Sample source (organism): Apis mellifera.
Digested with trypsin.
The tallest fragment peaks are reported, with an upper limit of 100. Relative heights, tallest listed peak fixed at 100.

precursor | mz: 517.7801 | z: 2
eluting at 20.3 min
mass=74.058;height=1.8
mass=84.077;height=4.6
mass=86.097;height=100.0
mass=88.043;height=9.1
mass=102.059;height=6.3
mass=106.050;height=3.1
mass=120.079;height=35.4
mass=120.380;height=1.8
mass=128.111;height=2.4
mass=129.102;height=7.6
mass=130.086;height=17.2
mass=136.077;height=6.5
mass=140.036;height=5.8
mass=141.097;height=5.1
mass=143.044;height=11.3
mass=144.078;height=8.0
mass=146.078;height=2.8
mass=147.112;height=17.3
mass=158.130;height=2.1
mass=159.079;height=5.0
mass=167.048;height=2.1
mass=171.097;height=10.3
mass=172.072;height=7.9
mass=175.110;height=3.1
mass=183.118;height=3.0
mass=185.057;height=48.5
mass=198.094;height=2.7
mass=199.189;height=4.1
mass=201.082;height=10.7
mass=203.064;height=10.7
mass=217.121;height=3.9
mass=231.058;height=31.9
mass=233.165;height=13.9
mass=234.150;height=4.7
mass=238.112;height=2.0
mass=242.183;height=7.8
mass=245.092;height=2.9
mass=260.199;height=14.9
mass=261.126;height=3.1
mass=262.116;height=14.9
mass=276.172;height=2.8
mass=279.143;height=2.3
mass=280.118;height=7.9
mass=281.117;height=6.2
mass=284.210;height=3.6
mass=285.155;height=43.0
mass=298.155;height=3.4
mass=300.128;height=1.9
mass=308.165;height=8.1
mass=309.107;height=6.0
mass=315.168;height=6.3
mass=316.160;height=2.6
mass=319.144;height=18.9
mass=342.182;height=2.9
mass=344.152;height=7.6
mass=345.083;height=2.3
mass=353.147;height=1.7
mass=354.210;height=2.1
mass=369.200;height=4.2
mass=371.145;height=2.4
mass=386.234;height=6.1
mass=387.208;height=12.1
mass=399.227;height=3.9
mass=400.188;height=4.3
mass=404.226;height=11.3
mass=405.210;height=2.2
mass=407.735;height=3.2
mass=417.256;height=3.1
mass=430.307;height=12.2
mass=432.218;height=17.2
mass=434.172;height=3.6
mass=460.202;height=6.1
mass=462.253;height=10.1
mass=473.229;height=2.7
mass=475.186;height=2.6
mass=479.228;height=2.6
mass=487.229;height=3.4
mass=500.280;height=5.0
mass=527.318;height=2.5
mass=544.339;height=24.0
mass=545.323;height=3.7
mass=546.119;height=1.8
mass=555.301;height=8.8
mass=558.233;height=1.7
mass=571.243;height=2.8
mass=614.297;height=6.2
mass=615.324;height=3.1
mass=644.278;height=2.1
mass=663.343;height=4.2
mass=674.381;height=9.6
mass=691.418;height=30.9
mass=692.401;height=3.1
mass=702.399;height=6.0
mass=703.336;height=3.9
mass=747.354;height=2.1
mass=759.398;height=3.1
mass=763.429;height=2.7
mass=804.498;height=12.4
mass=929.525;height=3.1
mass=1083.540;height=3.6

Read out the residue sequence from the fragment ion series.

Charge 2+ and m/z 517.7801 put the neutral mass of the precursor at 1033.546 Da.

For the y series, read from the C-terminus and start from water plus a proton (19.018):
y1 147.112: +128.094 = K
y2 260.199: +113.087 = L/I
y4 430.307: +170.108 = a gap that may be A + V, or G + L/I (this step gives no order)
y5 544.339: +114.032 = N
y6 691.418: +147.079 = F
y7 804.498: +113.080 = L/I
Last y -> MH+ (whole peptide): 230.05 = a mass that would fit D + D

b ions, from the N-terminus, starting at a proton (1.007):
b2 231.058: +230.051 = a mass that would fit D + D
b3 344.152: +113.094 = L/I

What the steps support is <230.051>LFN<170.108>LK; they leave the rest open. Read L as L or I.

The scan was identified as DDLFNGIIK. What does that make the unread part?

The gap of 230.051 is DD, calculated 230.054.
The gap of 170.108 is GI, calculated 170.106.
Peptide mass: 1033.544 Da (calculated).

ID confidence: 99%
Fragment annotation: 86.097 -> imm(L/I); 88.043 -> a1; 120.079 -> imm(F); 129.102 -> y1-H2O; 130.086 -> y1-NH3; 144.078 -> internal NG-CO; 147.112 -> y1; 172.072 -> internal NG; 203.064 -> a2; 231.058 -> b2; 242.183 -> y2-H2O; 260.199 -> y2; 262.116 -> internal FN; 285.155 -> internal NGI; 316.160 -> a3; 319.144 -> internal FNG; 344.152 -> b3; 430.307 -> y4; 527.318 -> y5-NH3; 544.339 -> y5; 644.278 -> b6-H2O; 674.381 -> y6-NH3; 691.418 -> y6; 804.498 -> y7